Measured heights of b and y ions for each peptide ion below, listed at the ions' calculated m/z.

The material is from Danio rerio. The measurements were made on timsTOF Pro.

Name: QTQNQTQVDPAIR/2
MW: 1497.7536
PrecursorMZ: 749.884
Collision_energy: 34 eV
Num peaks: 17
230.114 8 b2+
288.203 20 y2+
358.172 20 b3+
456.293 100 y4+
472.215 24 b4+
571.320 20 y5+
600.274 34 b5+
670.388 36 y6+
701.321 23 b6+
798.447 11 y7+
829.380 7 b7+
899.495 14 y8+
928.448 12 b8+
1027.553 13 y9+
1043.475 5 b9+
1141.596 7 y10+
1269.655 14 y11+

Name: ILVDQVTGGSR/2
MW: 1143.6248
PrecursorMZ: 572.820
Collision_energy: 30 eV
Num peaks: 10
319.172 51 y3+
326.244 23 b3+
376.194 26 y4+
477.242 85 y5+
576.310 100 y6+
704.369 57 y7+
769.445 64 b7+
819.396 72 y8+
918.464 94 y9+
1031.548 40 y10+

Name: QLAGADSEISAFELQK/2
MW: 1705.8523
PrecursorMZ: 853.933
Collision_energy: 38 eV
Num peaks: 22
242.150 100 b2+
275.171 71 y2+
313.187 67 b3+
370.208 82 b4+
388.255 58 y3+
441.246 32 b5+
517.298 77 y4+
556.273 16 b6+
643.305 14 b7+
664.366 15 y5+
735.404 53 y6+
772.347 86 b8+
822.436 36 y7+
885.431 42 b9+
935.520 64 y8+
972.463 60 b10+
1043.500 15 b11+
1064.562 45 y9+
1151.594 48 y10+
1337.658 40 y12+
1394.680 14 y13+
1465.717 27 y14+

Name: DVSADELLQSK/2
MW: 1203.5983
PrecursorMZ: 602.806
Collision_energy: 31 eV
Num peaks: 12
215.103 72 b2+
234.145 72 y2+
302.135 100 b3+
362.203 70 y3+
475.287 56 y4+
488.199 20 b5+
588.372 35 y5+
617.241 72 b6+
717.414 80 y6+
832.441 46 y7+
903.478 46 y8+
990.510 85 y9+

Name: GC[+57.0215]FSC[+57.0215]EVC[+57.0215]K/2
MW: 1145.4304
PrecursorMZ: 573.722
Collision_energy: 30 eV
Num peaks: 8
307.143 45 y2+
365.128 32 b3+
406.212 21 y3+
535.254 19 y4+
695.285 10 y5+
782.317 94 y6+
840.302 20 b7+
929.386 100 y7+

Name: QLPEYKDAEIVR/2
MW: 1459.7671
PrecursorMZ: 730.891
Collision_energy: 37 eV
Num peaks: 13
274.187 46 y2+
339.203 82 b3+
387.271 44 y3+
468.245 26 b4+
516.314 34 y4+
587.351 100 y5+
631.309 71 b5+
702.378 45 y6+
759.404 35 b6+
830.473 12 y7+
993.536 79 y8+
1122.579 25 y9+
1219.632 10 y10+

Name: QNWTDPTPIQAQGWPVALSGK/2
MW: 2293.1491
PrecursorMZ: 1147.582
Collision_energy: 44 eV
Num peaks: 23
243.109 16 b2+
291.166 16 y3+
404.250 13 y4+
429.188 23 b3+
475.287 40 y5+
530.236 22 b4+
574.356 11 y6+
645.263 55 b5+
671.409 100 y7+
742.315 9 b6+
843.363 29 b7+
857.488 10 y8+
914.509 15 y9+
940.416 22 b8+
1042.568 9 y10+
1053.500 4 b9+
1113.605 8 y11+
1181.559 4 b10+
1241.664 13 y12+
1380.654 9 b12+
1451.801 5 y14+
1623.755 13 b14+
1649.901 4 y16+

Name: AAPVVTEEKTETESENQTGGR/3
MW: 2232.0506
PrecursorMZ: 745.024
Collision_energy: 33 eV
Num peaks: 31
240.134 27 b3+
289.162 20 y3+
316.659 43 y6++
339.203 83 b4+
390.210 36 y4+
424.696 49 y8++
438.271 46 b5+
513.777 35 b10++
518.268 38 y5+
539.319 15 b6+
539.742 29 y10++
632.311 61 y6+
668.361 22 b7+
718.834 43 y13++
761.354 59 y7+
783.356 50 y14++
797.404 28 b8+
801.381 31 b15++
847.877 37 y15++
848.386 52 y8+
898.401 76 y16++
925.499 7 b9+
947.935 100 y17++
977.428 9 y9+
997.469 37 y18++
1045.995 56 y19++
1078.476 25 y10+
1207.519 28 y11+
1256.637 30 b12+
1308.566 35 y12+
1385.679 13 b13+

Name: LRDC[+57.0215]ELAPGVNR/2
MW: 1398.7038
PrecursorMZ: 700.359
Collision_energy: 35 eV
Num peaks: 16
270.192 71 b2+
289.162 67 y2+
385.219 60 b3+
445.252 41 y4+
542.305 81 y5+
545.250 51 b4+
613.342 94 y6+
674.293 36 b5+
726.426 89 y7+
787.377 59 b6+
855.468 46 y8+
858.414 68 b7+
1012.488 100 b9+
1015.499 30 y9+
1130.526 54 y10+
1225.599 17 b11+

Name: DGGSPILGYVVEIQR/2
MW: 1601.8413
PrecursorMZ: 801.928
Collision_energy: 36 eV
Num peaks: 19
230.077 61 b3+
303.178 27 y2+
317.109 53 b4+
414.162 95 b5+
416.262 46 y3+
527.246 28 b6+
545.304 100 y4+
640.330 14 b7+
644.373 19 y5+
697.352 77 b8+
743.441 29 y6+
860.415 23 b9+
906.504 32 y7+
959.483 24 b10+
963.526 23 y8+
1058.552 17 b11+
1076.610 32 y9+
1187.594 39 b12+
1189.694 8 y10+

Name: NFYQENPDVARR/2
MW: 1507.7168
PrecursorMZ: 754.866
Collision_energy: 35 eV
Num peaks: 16
262.119 19 b2+
331.220 23 y2+
402.257 40 y3+
425.182 60 b3+
501.326 100 y4+
553.241 40 b4+
616.353 6 y5+
682.283 37 b5+
713.405 17 y6+
796.326 21 b6+
827.448 6 y7+
956.491 23 y8+
1008.406 29 b8+
1084.549 23 y9+
1247.613 6 y10+
1334.612 13 b11+

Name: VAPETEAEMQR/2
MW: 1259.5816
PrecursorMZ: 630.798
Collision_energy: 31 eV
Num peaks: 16
268.166 4 b3+
303.178 18 y2+
397.208 19 b4+
434.218 42 y3+
498.256 5 b5+
563.261 60 y4+
627.298 12 b6+
634.298 100 y5+
698.336 5 b7+
763.340 48 y6+
827.378 11 b8+
864.388 70 y7+
958.419 12 b9+
993.431 29 y8+
1090.483 21 y9+
1161.521 18 y10+